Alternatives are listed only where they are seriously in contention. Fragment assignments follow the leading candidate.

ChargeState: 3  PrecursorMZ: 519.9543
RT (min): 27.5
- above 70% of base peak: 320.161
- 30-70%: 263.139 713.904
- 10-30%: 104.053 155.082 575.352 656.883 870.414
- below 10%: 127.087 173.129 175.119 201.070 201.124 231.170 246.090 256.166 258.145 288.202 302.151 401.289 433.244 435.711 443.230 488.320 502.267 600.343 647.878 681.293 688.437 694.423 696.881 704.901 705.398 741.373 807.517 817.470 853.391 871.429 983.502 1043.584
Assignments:
| m/z | ion |
|---|---|
| 713.904 | y12++ |
| 575.352 | y5 |
| 656.883 | y11++ |
| 870.414 | b7 |
| 104.053 | M immonium |
| 488.320 | y4 |
| 600.343 | y10++ |
| 173.129 | internal IS-CO |
| 705.398 | y12-NH3++ |
| 688.437 | y6 |
| 201.124 | internal IS |
| 853.391 | b7-NH3 |
| 1043.584 | y9 |
| 435.711 | b7++ |
| 246.090 | b2 |
| 401.289 | y3 |
| 704.901 | y12-H2O++ |
| 258.145 | b4++ |
| 175.119 | y1 |
| 288.202 | y2 |
| 983.502 | b8 |
| 741.373 | b6 |
| 647.878 | y11-H2O++ |
Assignment: MNLRPEEISSIIR
Confidence: 0.99
PTMs: none; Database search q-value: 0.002; Order not shown by the fragments: P5-E6

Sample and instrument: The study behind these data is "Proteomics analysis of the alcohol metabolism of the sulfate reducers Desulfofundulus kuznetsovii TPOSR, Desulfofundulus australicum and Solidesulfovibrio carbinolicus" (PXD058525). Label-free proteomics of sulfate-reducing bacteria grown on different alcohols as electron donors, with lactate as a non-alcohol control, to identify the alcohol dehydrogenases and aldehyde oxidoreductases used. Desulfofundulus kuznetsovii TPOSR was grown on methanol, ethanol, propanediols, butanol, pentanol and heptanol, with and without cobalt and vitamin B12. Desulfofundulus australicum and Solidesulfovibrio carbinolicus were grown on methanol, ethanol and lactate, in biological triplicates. Sample details: organism: Desulfofundulus kuznetsovii; strain: TPOSR; material: cells; genotype: wild type; treatment: electron donor: lactate (control); dose: 20 mM; time: mid-exponential phase; setting: 55 °C. Enzymatic digestion was performed using trypsin. Recorded with HCD fragmentation (instrument: Orbitrap Exploris 480).